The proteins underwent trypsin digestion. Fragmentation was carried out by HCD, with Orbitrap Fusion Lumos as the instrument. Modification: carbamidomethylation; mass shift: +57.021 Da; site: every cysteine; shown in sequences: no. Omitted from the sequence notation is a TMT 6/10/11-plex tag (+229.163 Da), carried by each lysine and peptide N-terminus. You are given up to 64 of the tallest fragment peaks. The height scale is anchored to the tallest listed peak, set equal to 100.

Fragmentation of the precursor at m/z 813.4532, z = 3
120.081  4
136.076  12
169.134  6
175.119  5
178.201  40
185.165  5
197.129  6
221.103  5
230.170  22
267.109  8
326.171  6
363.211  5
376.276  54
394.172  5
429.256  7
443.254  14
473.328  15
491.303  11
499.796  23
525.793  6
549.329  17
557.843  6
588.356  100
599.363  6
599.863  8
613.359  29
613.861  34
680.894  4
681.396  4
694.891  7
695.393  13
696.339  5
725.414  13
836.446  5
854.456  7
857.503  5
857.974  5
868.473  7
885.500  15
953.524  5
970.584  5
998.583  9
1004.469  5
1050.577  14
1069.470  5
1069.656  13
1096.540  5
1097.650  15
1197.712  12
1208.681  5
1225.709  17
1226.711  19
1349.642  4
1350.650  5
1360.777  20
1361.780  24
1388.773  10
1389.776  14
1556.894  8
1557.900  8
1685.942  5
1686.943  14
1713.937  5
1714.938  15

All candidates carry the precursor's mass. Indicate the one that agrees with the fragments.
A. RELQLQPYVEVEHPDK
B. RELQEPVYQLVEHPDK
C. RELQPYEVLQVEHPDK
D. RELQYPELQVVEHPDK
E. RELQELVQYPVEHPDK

RELQELVQYPVEHPDK (E). Matched b and y fragment ions: 8 for A, 10 for B, 8 for C, 8 for D and 20 for E.

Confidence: very strong, 99%
Fragment matches: 588.356 = y3; 376.276 = y1; 613.861 = b8++ M+1; 613.359 = b8++; 1361.780 = a9 M+1; 499.796 = b6++; 230.170 = tag ion; 1360.777 = a9; 1226.711 = b8 M+1; 1225.709 = b8; 549.329 = b7++; 885.500 = b5; 1097.650 = b7; 443.254 = b5++; 1050.577 = y7; 1389.776 = b9 M+1; 725.414 = y4; 1069.656 = a7; 136.076 = immonium Y; 1197.712 = a8; 491.303 = y2; 1388.773 = b9; 998.583 = b6; 267.109 = EH internal; 868.473 = b5-NH3; 854.456 = y5; 694.891 = b9++; 169.134 = PV-CO internal; 326.171 = PVE internal; 197.129 = PV internal; 525.793 = y7++; 953.524 = y6; 836.446 = y5-H2O; 363.211 = y4++; 970.584 = a6; 1713.937 = b12; 857.503 = a5; 1685.942 = a12; 1208.681 = b8-NH3